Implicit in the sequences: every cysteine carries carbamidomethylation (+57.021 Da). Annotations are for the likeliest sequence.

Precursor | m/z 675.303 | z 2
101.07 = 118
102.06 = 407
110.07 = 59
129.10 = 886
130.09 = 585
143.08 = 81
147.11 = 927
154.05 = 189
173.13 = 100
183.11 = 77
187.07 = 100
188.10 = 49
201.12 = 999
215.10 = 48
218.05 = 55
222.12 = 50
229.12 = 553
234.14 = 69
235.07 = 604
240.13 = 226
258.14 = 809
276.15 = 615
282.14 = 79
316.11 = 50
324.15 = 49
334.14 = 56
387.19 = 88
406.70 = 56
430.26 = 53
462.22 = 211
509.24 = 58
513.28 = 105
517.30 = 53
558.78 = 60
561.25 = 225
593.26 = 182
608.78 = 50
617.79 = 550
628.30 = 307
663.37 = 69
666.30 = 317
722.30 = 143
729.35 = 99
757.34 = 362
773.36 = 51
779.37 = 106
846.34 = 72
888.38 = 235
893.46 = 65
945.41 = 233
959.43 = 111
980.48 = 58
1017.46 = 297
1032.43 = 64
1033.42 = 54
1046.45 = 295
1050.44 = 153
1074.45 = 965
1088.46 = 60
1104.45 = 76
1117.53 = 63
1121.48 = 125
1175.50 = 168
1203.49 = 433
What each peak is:
147.11  y1
276.15  y2
462.22  y4
593.26  y5
722.30  y6
1050.44  y9
1121.48  y10
561.25  y10++
617.79  y11++
229.12  b2
513.28  b5
628.30  b6
757.34  b7
888.38  b8
945.41  b9
1074.45  b10
1203.49  b11
129.10  y1-H2O
130.09  y1-NH3
258.14  y2-H2O
387.19  y3-H2O
1032.43  y9-H2O
1033.42  y9-NH3
1104.45  y10-NH3
608.78  y11-H2O++
282.14  b3-H2O
201.12  a2
729.35  a7
1046.45  a10
1175.50  a11
666.30  precursor-H2O++
187.07  int(GE)
316.11  int(GEE)
102.06  imm E
Candidate peptides:
#1 DLAGRDEMGEEK - 0.99
Mods: none
Molecular formula: C53H88N16O23S
Calculated monoisotopic mass: 1348.5929 Da
Bonds covered: 10 of 11
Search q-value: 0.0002
Protein: Myosin-9 (MYH9, A0A671YF00)
Location: 1584-1595
Taxon: Sparus aurata
Observed mass: 1348.591 Da

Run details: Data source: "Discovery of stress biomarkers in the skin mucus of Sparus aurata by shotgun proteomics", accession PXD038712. Material from Sparus aurata was analysed. Conditions of this sample: material: skin mucus; treatment: hypoxia. The proteins underwent trypsin digestion. Acquired on Q Exactive.